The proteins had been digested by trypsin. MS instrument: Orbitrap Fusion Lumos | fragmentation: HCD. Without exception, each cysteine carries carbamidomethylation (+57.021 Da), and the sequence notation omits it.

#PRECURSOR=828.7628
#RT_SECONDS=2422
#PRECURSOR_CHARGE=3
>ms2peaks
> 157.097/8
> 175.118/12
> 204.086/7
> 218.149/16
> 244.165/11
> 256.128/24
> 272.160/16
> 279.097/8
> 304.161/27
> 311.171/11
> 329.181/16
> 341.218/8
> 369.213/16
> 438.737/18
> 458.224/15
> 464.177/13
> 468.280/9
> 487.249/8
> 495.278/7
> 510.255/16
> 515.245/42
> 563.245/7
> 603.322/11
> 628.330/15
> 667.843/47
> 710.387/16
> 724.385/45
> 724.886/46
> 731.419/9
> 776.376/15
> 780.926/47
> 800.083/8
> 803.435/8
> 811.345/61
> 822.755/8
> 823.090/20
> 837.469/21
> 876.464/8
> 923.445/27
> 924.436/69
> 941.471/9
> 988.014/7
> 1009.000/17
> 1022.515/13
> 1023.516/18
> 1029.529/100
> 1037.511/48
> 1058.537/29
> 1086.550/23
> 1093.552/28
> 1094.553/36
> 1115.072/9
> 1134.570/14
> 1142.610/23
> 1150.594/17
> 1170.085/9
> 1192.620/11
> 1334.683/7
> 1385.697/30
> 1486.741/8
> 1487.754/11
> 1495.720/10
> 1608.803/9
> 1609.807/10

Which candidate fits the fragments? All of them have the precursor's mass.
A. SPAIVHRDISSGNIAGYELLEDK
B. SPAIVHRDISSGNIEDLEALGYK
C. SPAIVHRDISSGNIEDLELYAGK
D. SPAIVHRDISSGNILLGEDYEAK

Option D.

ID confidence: confident, 99%
Ion assignments: 157.097 = a2, 218.149 = y2, 256.128 = b3, 279.097 = int. DY, 329.181 = y3-H2O, 341.218 = a4, 369.213 = b4, 438.737 = b8++, 468.280 = b5, 495.278 = b9++, 510.255 = y4, 667.843 = b13++, 724.385 = b14++, 724.886 = b14++ isotope, 780.926 = b15++, 811.345 = y7, 822.755 = parent-H2O+++, 823.090 = parent-NH3+++, 837.469 = b16++, 876.464 = b8, 924.436 = y8, 988.014 = b19++, 1009.000 = y18++, 1037.511 = y9, 1058.537 = y19++, 1115.072 = y20++, 1150.594 = y10, 1334.683 = b13, 1495.720 = y14, 1608.803 = y15, 1609.807 = y15 isotope